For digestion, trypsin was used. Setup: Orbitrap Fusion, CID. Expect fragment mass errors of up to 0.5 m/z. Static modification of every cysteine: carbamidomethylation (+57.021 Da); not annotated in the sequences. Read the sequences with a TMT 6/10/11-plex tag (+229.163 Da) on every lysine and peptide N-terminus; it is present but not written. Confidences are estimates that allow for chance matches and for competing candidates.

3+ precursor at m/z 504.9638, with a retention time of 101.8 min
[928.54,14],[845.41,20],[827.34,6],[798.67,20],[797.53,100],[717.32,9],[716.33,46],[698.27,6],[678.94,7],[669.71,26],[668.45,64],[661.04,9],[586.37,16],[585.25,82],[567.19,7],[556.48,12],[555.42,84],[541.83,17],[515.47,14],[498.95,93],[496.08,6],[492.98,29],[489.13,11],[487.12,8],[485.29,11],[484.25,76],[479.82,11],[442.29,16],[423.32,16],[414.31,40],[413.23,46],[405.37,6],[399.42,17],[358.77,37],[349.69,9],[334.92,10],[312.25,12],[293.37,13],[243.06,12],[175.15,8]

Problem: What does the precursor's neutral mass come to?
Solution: 1511.870 Da [(m/z − 1.00728) × 3].

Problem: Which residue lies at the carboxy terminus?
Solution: Arginine, written R.

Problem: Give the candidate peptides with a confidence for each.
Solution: VILLEMTATHR [99%]

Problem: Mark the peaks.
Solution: 797.53 = b(5), 498.95 = precursor-H2O+++, 555.42 = b(3), 585.25 = y(5), 484.25 = y(4), 668.45 = b(4), 413.23 = y(3), 716.33 = y(6), 358.77 = y(6)++, 669.71 = b(10)++, 798.67 = b(5) iso1, 845.41 = y(7), 541.83 = b(8)-H2O++, 399.42 = b(5)++, 423.32 = y(7)++, 442.29 = b(2), 586.37 = y(5) iso1, 515.47 = b(7)++, 928.54 = b(6), 293.37 = y(5)++, 556.48 = b(3) iso1, 312.25 = y(2), 479.82 = y(8)++, 485.29 = y(4) iso1, 334.92 = b(4)++, 349.69 = y(6)-H2O++, 717.32 = y(6) iso1, 661.04 = b(10)-H2O++, 175.15 = y(1), 567.19 = y(5)-H2O, 827.34 = y(7)-H2O, 698.27 = y(6)-H2O

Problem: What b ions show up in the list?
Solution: b2, b3, b4, b5, b6, b7 and b10.

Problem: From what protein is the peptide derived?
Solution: Proteasomal ubiquitin receptor ADRM1 (PAPYR_10377, A0ABQ8U638), residues 94 to 104.

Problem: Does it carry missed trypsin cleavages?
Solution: No.

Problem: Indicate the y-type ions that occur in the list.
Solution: y1, y2, y3, y4, y5, y6, y7 and y8.